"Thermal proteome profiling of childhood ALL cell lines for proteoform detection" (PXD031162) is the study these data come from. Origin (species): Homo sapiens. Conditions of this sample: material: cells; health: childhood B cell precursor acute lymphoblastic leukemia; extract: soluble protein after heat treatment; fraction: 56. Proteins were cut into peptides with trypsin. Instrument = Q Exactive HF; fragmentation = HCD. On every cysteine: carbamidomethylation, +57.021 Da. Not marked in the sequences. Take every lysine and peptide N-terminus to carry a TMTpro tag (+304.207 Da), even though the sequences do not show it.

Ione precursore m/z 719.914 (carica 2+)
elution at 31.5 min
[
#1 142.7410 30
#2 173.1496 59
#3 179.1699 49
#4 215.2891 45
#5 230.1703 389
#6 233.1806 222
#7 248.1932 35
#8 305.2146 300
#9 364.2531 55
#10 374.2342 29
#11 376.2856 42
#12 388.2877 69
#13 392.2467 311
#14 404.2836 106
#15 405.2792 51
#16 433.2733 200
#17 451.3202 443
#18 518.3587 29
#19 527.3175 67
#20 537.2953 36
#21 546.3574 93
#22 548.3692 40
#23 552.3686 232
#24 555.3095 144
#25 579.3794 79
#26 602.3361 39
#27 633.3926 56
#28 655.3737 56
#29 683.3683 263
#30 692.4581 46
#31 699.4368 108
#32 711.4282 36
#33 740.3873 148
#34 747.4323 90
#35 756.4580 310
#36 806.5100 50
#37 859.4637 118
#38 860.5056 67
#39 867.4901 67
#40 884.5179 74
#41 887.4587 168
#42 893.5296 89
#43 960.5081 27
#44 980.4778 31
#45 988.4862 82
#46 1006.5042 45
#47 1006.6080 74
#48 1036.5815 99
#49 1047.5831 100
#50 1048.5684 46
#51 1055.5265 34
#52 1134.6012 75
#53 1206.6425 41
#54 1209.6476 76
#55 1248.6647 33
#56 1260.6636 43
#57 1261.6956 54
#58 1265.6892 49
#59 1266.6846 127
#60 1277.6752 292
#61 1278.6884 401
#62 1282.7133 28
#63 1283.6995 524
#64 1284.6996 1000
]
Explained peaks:
451.32: y1 +K
552.37: y2 +T
699.44: y3 +F
756.46: y4 +G
884.52: y5 +Q
1047.58: y6 +Y
392.25: b1 +S
555.31: b2 +Y
683.37: b3 +Q
740.39: b4 +G
887.46: b5 +F
867.49: y5-17
537.30: b2-18
364.25: a1
527.32: a2
655.37: a3
859.46: a5
305.21: cleaved tag
Possible identities:
#1 SYQGFTK [99%]
Mods: only the fixed ones
Chemical formula: C54[13C]14H105N11[15N]4O18
Calculated monoisotopic mass: 1437.8113 Da
Matched intensity: 36%
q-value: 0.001
From protein: Leucine--tRNA ligase, cytoplasmic (LARS1, Q9P2J5)
Location: 335-341
Organism: Homo sapiens
Peptide ends: one end was not made by the enzyme
Order taken from the database: none